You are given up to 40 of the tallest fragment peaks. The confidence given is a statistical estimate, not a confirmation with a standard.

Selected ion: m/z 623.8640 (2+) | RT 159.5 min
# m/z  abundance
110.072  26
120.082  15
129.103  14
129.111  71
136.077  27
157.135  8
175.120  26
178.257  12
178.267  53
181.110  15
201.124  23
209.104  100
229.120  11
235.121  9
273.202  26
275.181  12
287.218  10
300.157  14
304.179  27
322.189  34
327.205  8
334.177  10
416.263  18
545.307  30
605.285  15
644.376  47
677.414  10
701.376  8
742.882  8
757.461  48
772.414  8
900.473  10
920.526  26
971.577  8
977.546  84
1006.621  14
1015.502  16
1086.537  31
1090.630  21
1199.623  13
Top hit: GVIGYLVEGLAR [0.99]
Mods: none
Chemical formula: C57H95N15O16
Calculated mass: 1245.7081 Da
Mass error: +4.3 ppm
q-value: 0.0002
Protein match: D-mannonate oxidoreductase protein (uxuB, Q2KE21)
Taxon: Rhizobium etli
Neutral mass: 1245.713 Da
Order not shown by the fragments: G1-V2, G9-A11
Peak identities: 175.120 y1, 416.263 y4, 545.307 y5, 644.376 y6, 757.461 y7, 920.526 y8, 977.546 y9, 1090.630 y10, 327.205 b4, 129.103 a2, 300.157 EGL internal, 334.177 IGY internal, 136.077 Imm-Y

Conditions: The sample originates from Rhizobium etli CFN 42. Recorded for this sample: strain: CFN42; material: bacteroids from root nodules; setting: symbiosis with Phaseolus vulgaris; time: 18 days post-inoculation. Enzyme used for proteolysis: trypsin. How were the spectra acquired? On LTQ, using HCD.